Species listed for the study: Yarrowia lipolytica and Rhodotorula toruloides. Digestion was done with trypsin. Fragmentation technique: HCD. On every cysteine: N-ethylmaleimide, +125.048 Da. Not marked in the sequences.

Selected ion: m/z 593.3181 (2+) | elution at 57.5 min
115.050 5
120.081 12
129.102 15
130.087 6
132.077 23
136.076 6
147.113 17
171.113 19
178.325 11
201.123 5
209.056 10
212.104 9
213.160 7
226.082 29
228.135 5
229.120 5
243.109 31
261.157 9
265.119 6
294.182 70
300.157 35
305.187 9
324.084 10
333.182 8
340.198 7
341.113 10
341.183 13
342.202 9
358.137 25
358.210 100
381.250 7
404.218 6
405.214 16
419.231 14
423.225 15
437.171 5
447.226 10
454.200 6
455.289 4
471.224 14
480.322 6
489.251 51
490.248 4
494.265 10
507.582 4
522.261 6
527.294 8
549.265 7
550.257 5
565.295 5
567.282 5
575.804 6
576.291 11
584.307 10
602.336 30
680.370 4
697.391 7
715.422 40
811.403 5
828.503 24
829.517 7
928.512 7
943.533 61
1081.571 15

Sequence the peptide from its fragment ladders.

Charge 2+ and m/z 593.3181 put the neutral mass of the precursor at 1184.622 Da.

y fragments, read from the C-terminus, starting with one water and one proton (19.018):
y1 147.113: +128.095 = K
y2 261.157: +114.044 = N
y3 358.210: +97.053 = P
y4 489.251: +131.041 = M
y5 602.336: +113.085 = L/I
y6 715.422: +113.086 = L/I
y7 828.503: +113.081 = L/I
y8 943.533: +115.030 = D
Going from the last y ion to the whole peptide (MH+): 242.10 = a gap, perhaps N + Q

From the N-terminus, the b series, with one proton (1.007) as its origin:
b2 243.109: +242.102 = a gap, perhaps N + Q
b3 358.137: +115.028 = D
b4 471.224: +113.087 = L/I
b5 584.307: +113.083 = L/I
b6 697.391: +113.084 = L/I

These singly charged ions give only part of the sequence: (242.102 Da)DLLLMPNK. Mass does not tell L from I, so L stands for either.

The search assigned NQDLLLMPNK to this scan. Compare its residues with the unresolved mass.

242.102 Da is NQ, whose residues add up to 242.102.
Peptide mass: 1184.622 Da (calculated).

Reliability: secure
Ions assigned:
147.113 → y1
261.157 → y2
358.210 → y3
489.251 → y4
602.336 → y5
715.422 → y6
828.503 → y7
943.533 → y8
243.109 → b2
358.137 → b3
471.224 → b4
584.307 → b5
697.391 → b6
129.102 → y1-H2O
130.087 → y1-NH3
340.198 → y3-H2O
341.183 → y3-NH3
527.294 → y9-H2O^2+
226.082 → b2-NH3
341.113 → b3-NH3
454.200 → b4-NH3
567.282 → b5-NH3
680.370 → b6-NH3
811.403 → b7-NH3
201.123 → internal DL-CO
212.104 → internal PN
229.120 → internal DL
342.202 → internal DLL
455.289 → internal DLLL